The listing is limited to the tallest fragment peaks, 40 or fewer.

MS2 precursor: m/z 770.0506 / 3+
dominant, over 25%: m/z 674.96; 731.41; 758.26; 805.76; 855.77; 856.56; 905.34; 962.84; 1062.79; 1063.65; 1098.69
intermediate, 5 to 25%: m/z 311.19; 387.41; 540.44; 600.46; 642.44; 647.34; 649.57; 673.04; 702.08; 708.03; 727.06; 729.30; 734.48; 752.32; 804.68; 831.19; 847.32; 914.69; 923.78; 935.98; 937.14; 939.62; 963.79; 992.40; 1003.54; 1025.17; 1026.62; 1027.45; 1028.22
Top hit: LAAEDVTFIGPDTHAIQAMGDK(+8)
Posterior probability: 90%
PTMs: a heavy SILAC label on K22; Formula: C94[13C]6H158N24[15N]2O34S; Calculated monoisotopic mass: 2307.1296 Da; Bond coverage: 9 of 21; Residues whose order the peaks leave open: L1-A2, T7-F8, G10-D12, T13-H14, A15-K22
Ion assignments: 540.44 -> y10++, 674.96 -> y13++, 731.41 -> y14++, 855.77 -> y16++, 905.34 -> y17++, 962.84 -> y18++, 1027.45 -> y19++, 1062.79 -> y20++, 847.32 -> b8+, 734.48 -> b14++, 752.32 -> y7-H2O+

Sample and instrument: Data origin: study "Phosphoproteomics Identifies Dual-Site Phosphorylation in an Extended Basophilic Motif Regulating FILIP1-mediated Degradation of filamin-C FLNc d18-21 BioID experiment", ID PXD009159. Species: Mus musculus. Sample details: strain: C2; material: myotubes; treatment: electrical pulse stimulation 4 h; time: differentiation day 4; extract: streptavidin pull-down of biotinylated proteins; mixed conditions: BirA* control, BirA*-FLNc d18-21 with biotin, BirA*-FLNc d18-21 without biotin. The sample was digested using trypsin. Mass spectrometer: LTQ Orbitrap Elite. Fragment tolerance: 0.5 m/z.